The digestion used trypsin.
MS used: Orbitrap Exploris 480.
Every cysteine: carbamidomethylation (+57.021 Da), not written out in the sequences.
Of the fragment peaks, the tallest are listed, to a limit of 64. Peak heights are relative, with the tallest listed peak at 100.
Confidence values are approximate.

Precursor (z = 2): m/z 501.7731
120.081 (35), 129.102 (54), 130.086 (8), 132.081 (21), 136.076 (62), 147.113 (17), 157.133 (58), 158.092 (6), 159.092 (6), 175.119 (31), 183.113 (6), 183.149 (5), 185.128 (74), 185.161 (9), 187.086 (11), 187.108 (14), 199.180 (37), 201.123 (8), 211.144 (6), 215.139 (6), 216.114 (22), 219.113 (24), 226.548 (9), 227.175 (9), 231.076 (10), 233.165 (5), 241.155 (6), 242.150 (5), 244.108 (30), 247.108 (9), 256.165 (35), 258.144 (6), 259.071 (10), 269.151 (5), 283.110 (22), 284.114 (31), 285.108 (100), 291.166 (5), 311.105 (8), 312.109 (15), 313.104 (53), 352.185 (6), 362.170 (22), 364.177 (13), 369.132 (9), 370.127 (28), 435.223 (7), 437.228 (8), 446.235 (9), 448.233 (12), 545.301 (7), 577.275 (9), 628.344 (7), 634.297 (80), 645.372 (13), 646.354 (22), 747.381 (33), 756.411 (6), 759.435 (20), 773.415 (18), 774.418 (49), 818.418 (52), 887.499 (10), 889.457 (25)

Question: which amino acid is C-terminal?
Arginine [R].

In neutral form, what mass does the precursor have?
Evaluating 2 × (m/z − 1.00728) gives 1001.532 Da.

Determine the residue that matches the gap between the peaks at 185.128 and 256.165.
The peaks are 71.037 apart, matching alanine (A) with residue mass 71.037.

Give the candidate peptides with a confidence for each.
LAALGEMAAR
Reliability: confident

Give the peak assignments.
| m/z | ion |
|---|---|
| 175.119 | y1 |
| 448.233 | y4 |
| 577.275 | y5 |
| 634.297 | y6 |
| 747.381 | y7 |
| 818.418 | y8 |
| 889.457 | y9 |
| 185.128 | b2 |
| 256.165 | b3 |
| 158.092 | y1-17 |
| 157.133 | a2 |
| 242.150 | int(ALG) |

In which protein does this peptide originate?
histidine kinase (Ferpe_1515, H9UDJ0), residues 685 to 694.

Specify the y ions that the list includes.
y1, y4, y5, y6, y7, y8 and y9.